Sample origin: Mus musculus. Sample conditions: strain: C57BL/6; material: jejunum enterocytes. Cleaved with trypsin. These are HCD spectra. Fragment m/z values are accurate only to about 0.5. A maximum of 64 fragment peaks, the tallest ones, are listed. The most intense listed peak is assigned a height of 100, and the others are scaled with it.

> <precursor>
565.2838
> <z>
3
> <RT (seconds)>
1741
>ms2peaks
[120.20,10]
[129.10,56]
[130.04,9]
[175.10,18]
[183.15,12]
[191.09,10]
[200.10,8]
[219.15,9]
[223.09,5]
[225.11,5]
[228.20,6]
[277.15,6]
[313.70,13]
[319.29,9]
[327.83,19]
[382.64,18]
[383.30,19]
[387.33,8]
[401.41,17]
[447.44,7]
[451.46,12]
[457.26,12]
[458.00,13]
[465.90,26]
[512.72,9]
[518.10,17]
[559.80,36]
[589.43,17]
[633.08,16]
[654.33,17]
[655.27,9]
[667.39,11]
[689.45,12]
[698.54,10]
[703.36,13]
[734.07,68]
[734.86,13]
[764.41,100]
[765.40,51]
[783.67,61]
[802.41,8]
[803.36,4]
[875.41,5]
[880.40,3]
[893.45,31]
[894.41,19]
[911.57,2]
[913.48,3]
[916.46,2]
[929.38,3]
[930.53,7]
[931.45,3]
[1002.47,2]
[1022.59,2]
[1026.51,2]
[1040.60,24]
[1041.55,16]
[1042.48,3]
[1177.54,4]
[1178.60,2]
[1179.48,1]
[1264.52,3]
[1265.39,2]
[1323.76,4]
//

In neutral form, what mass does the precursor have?
The expression (m/z − 1.00728) × 3 evaluates to 1692.830 Da.

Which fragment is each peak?
120.20 imm F; 175.10 y1; 200.10 a2; 228.20 b2; 327.83 b6^2; 382.64 y6^2; 401.41 b7^2; 447.44 y7^2; 451.46 y3; 465.90 b8^2; 589.43 y9^2; 633.08 y10^2; 654.33 b6; 655.27 b6 M+1; 667.39 y5; 689.45 y11-18^2; 698.54 y11^2; 734.07 y12^2; 764.41 y6; 765.40 y6 M+1; 783.67 y13^2; 875.41 y7-18; 893.45 y7; 894.41 y7 M+1; 913.48 b8-17; 930.53 b8; 931.45 b8 M+1; 1040.60 y8; 1041.55 y8 M+1; 1177.54 y9; 1178.60 y9 M+1; 1264.52 y10; 1265.39 y10 M+1

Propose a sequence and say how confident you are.
KVAMSHFEPSEYIR [0.99]

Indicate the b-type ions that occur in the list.
b2, b6, b7 and b8.